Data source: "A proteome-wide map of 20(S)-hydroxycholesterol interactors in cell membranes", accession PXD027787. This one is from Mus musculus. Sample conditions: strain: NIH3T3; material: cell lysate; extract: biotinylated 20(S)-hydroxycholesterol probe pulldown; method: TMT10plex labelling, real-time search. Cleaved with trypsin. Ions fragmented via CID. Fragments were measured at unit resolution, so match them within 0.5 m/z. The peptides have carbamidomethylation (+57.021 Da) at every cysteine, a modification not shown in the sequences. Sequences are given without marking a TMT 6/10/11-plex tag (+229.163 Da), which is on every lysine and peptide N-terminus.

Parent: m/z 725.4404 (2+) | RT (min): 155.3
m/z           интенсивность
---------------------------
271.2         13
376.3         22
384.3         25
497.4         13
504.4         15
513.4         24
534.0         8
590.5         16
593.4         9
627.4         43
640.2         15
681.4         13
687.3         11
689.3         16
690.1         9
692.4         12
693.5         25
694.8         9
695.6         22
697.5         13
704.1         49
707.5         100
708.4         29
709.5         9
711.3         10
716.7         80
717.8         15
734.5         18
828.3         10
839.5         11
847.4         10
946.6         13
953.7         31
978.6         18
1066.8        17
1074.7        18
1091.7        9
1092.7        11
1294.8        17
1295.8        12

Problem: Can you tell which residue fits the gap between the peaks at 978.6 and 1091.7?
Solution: The gap is 113.1, which matches leucine or isoleucine (L/I), residue mass 113.1.

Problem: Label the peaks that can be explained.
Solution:
- y1, 376.3
- y2, 504.4
- y6, 978.6
- y7, 1091.7
- b4, 734.5
- b5, 847.4
- b6, 946.6
- b7, 1074.7
- parent-H2O++, 716.7

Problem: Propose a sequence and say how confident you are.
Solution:
1. EIFDLVQK: 99%